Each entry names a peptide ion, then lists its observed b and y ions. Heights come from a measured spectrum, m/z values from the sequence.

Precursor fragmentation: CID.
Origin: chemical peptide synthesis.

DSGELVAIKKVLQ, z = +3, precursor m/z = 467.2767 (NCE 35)
147.076(1.6) (y1)|203.066(12.0) (b2)|244.166(1.5) (y4++)|260.088(1.1) (b3)|260.160(1.1) (y2)|
308.213(1.3) (y5++)|359.229(0.3) (y3)|364.755(1.9) (y6++)|389.130(2.7) (b4)|400.274(9.6) (y7++)|
449.808(24.7) (y8++)|487.324(0.6) (y4)|502.214(1.0) (b5)|506.350(27.8) (y9++)|521.301(1.0) (b10++)|
570.835(14.7) (b11++)|570.871(14.7) (y10++)|599.382(100.0) (y11++)|601.283(2.4) (b6)|615.419(0.5) (y5)|
627.377(2.4) (b12++)|642.898(6.9) (y12++)|672.320(0.9) (b7)|728.503(0.2) (y6)|785.404(0.4) (b8)|
799.540(0.2) (y7)|898.608(0.1) (y8)|913.499(0.1) (b9)|1011.693(0.1) (y9)|1197.757(0.1) (y11)

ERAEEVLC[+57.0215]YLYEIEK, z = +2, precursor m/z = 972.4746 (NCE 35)
276.155(3.2) (y2)|286.151(2.0) (b2)|357.188(2.8) (b3)|389.239(19.8) (y3)|414.217(0.8) (b7++)|
479.250(0.4) (y7++)|486.231(11.3) (b4)|494.232(2.2) (b8++)|518.282(16.0) (y4)|559.265(2.1) (y8++)|
575.763(5.3) (b9++)|615.273(22.3) (b5)|632.306(8.1) (b10++)|665.342(4.2) (y10++)|681.345(37.8) (y5)|
713.837(9.7) (b11++)|714.342(23.3) (b6)|778.359(21.0) (b12++)|794.384(22.3) (y12++)|794.429(22.3) (y6)|
827.426(41.7) (b7)|829.903(3.7) (y13++)|834.901(3.5) (b13++)|899.422(6.6) (b14++)|907.953(100.0) (y14++)|
957.493(31.7) (y7)|987.456(19.6) (b8)|1117.523(24.2) (y8)|1150.520(38.1) (b9)|1230.608(25.5) (y9)|
1263.604(92.2) (b10)|1329.676(24.0) (y10)|1426.667(53.8) (b11)|1458.719(14.7) (y11)|1555.710(79.9) (b12)|
1587.761(4.0) (y12)|1658.798(10.6) (y13)|1668.794(51.9) (b13)|1797.836(37.5) (b14)|1814.899(1.9) (y14)

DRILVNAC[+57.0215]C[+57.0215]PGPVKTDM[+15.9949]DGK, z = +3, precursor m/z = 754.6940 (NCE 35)
272.135(2.5) (b2)|291.115(0.3) (y5++)|299.190(0.8) (b5++)|319.161(2.2) (y3)|356.211(1.0) (b6++)|
385.219(2.2) (b3)|391.730(9.1) (b7++)|405.687(1.9) (y7++)|455.221(0.7) (y8++)|466.197(13.7) (y4)|
471.745(4.7) (b8++)|498.303(10.5) (b4)|503.747(10.5) (y9++)|532.258(4.9) (y10++)|551.760(2.4) (b9++)|
580.784(24.9) (y11++)|581.224(31.7) (y5)|597.372(20.1) (b5)|600.287(2.2) (b10++)|628.797(5.8) (b11++)|
660.800(12.2) (y12++)|677.324(3.4) (b12++)|682.271(13.8) (y6)|711.415(27.1) (b6)|726.858(4.8) (b13++)|
740.815(3.9) (y13++)|776.334(4.6) (y14++)|782.452(20.5) (b7)|810.366(12.0) (y7)|833.355(8.2) (y15++)|
841.429(12.2) (b15++)|882.889(4.8) (y16++)|898.943(62.4) (b16++)|909.435(3.6) (y8)|939.431(6.1) (y17++)|
942.483(30.5) (b8)|972.460(12.6) (b17++)|995.973(10.3) (y18++)|1006.487(15.0) (y9)|1029.974(100.0) (b18++)|
1058.485(10.0) (b19++)|1063.509(8.1) (y10)|1102.513(40.2) (b9)|1160.562(35.1) (y11)|1199.566(0.8) (b10)|
1256.587(9.8) (b11)|1320.592(2.1) (y12)|1353.640(0.2) (b12)|1452.709(5.2) (b13)|1480.623(0.2) (y13)|
1551.660(0.1) (y14)|1580.804(0.1) (b14)